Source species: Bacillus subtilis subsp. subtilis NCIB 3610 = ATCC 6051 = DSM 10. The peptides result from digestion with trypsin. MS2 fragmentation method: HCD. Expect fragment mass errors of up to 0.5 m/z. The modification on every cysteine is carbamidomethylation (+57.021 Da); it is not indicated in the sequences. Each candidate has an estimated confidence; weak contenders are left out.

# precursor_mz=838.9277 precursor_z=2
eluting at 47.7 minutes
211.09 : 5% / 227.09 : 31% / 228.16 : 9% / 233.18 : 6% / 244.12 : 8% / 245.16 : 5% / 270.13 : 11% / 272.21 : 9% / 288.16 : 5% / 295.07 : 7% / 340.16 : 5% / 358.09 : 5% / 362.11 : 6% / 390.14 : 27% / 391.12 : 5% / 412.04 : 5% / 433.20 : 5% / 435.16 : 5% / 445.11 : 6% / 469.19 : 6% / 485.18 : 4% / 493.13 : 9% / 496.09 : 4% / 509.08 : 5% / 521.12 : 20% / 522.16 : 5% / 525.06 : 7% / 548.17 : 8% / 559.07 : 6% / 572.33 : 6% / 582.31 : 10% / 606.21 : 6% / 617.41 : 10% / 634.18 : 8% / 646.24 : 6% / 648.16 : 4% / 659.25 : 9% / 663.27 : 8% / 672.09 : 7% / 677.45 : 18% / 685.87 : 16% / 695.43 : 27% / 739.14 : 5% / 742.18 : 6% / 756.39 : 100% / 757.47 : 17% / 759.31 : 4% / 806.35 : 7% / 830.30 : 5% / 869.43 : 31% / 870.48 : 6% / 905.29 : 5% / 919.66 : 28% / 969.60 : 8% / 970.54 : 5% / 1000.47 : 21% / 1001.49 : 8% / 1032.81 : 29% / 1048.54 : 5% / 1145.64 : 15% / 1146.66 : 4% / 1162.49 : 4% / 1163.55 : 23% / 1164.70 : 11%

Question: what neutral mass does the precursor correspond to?
By the relation M = (m/z − 1.00728) × 2, M is 1675.841 Da.

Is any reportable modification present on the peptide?
Nope.

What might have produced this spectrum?
SSLPEYMIPSHFIR, probability 99%

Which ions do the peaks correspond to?
572.33: y4; 756.39: y6; 869.43: y7; 1000.47: y8; 1163.55: y9; 582.31: y9 2+; 677.45: b6; 1145.64: y9-H2O; 496.09: b5-H2O; 270.13: b3-H2O or y2-H2O; 659.25: b6-H2O or y5; 695.43: y11 2+ or b12 2+; 757.47: y6 isotope; 870.48: y7 isotope; 1001.49: y8 isotope; 1146.66: y9-H2O isotope; 1164.70: y9 isotope

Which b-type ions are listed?
b6.